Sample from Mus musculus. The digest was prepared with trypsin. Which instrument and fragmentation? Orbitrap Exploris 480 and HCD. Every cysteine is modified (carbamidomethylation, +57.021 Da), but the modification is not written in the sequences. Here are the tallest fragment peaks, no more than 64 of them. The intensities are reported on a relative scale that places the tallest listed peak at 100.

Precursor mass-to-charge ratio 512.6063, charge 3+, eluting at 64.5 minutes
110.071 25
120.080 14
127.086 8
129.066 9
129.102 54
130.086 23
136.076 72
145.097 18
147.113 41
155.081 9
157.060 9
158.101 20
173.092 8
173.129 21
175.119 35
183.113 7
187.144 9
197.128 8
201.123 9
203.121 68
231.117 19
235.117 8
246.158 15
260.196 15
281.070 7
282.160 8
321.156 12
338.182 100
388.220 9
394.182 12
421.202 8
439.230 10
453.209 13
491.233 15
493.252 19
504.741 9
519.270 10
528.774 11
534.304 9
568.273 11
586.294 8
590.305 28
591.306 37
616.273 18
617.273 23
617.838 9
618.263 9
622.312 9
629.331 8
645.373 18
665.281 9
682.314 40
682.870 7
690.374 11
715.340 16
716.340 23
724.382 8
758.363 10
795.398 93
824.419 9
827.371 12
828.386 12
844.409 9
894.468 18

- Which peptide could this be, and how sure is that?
  ATEQREPSLYTIK
Conf.: 99%

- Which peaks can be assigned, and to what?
  129.10 = y(1)-H2O, 130.09 = y(1)-NH3, 136.08 = immonium Y, 145.10 = a(2), 147.11 = y(1), 155.08 = b(2)-H2O, 173.09 = b(2), 260.20 = y(2), 586.29 = b(5), 617.84 = y(10)++, 715.34 = b(6)
Another precursor seems to contribute: VPHNAAVQVYDYR (3+), giving 175.12 = y(1), 197.13 = b(2), 338.18 = y(2), 453.21 = y(3), 519.27 = b(5), 590.31 = b(6), 616.27 = y(4)